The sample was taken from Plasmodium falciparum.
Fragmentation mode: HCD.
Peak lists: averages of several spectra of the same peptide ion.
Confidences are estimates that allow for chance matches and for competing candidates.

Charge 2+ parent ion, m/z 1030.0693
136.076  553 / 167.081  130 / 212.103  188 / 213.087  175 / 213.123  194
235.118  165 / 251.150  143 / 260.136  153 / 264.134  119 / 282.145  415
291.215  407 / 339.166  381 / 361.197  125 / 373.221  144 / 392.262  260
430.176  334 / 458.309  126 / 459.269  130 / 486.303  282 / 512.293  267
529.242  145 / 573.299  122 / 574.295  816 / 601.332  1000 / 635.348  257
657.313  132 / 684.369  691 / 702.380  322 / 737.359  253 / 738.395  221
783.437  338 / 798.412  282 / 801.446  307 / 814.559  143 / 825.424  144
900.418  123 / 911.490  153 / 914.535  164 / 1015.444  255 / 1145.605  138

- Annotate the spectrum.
  291.22: y1 +K[iTRAQ4plex]
392.26: y2 +T
635.35: y4 +NE
798.41: y5 +Y
911.49: y6 +L
1145.61: y8 +PH
260.14: b1 +[iTRAQ4plex]-D
373.22: b2 +L
486.30: b3 +L
601.33: b4 +D
702.38: b5 +T
801.45: b6 +V
914.54: b7 +L
684.37: b5-H2O
783.44: b6-H2O
458.31: a3
235.12: int PH
251.15: int HL
136.08: immonium Y

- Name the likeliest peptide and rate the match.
  [iTRAQ4plex]-DLLDTVLPHLYNETK[iTRAQ4plex] (confidence 99%)

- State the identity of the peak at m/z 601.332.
  The ion b4 gives the peak at m/z 601.332; it corresponds to the first 4 residues (DLLD), charge 1+.

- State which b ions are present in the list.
  b1, b2, b3, b4, b5, b6 and b7.

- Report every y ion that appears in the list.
  y1, y2, y4, y5, y6 and y8.